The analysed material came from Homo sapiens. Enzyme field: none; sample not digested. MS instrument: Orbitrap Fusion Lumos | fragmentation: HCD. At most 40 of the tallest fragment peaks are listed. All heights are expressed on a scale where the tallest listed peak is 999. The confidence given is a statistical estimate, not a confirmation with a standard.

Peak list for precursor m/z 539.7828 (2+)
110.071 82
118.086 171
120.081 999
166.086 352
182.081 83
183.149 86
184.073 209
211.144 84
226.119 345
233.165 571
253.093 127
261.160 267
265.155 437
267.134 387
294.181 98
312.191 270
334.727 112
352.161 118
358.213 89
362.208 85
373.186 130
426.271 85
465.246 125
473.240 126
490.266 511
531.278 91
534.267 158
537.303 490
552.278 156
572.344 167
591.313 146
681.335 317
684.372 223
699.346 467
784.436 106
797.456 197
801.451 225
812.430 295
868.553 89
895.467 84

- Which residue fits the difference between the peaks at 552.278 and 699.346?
  gap=147.068; residue=phenylalanine (F); residue mass=147.068

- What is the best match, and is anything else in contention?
  HDVLSFLTF (99%)

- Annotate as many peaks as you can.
    110.071 imm H
  120.081 imm F
  166.086 y1
  233.165 internal FL-CO
  253.093 b2
  261.160 internal FL
  267.134 y2
  352.161 b3
  362.208 y3-H2O
  465.246 b4
  534.267 b5-H2O
  552.278 b5
  681.335 b6-H2O
  699.346 b6
  784.436 a7
  812.430 b7
  895.467 b8-H2O

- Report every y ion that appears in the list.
  y1 and y2.

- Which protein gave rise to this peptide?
  Protein ERGIC-53 (LMAN1, P49257), residues 257 to 265 (shared; other genes: 1).